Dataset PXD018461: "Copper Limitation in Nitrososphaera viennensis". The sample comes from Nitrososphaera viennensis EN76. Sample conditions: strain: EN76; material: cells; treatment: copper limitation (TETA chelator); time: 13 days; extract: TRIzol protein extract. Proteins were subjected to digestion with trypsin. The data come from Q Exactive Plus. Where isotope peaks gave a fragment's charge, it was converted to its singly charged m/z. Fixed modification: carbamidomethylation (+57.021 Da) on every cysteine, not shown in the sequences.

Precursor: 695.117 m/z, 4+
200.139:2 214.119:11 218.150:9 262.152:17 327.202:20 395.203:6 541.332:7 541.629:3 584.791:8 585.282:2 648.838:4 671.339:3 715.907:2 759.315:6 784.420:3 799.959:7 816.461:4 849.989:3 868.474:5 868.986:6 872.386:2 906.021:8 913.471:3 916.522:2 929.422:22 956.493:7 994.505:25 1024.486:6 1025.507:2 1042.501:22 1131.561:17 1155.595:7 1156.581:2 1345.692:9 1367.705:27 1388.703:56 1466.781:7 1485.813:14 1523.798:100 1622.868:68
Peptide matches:
* (+42.01)-SEGGEKELGIIVGVAKPDYVRFESR, probability 98%
Intensity explained: 62%
Backbone bonds with an ion: 11 of 24
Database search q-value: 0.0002
Taxon: Nitrososphaera viennensis
Observed mass: 2776.439 Da
Residues whose order the peaks leave open: S1-E7, L8-G9, P17-D18, Y19-E23, S24-R25
Peak annotations: 1523.798 (y13) | 1622.868 (y14) | 1367.705 (y11) | 1042.501 (b10) | 929.422 (b9) | 327.202 (internal VGVA) | 262.152 (y2) | 584.791 (y9++) | 1155.595 (b11) | 956.493 (y7) | 1466.781 (y12) | 1024.486 (b10-H2O) | 759.315 (b7) | 868.474 (y15++) | 648.838 (y10++) | 541.629 (y14+++) | 200.139 (internal AK)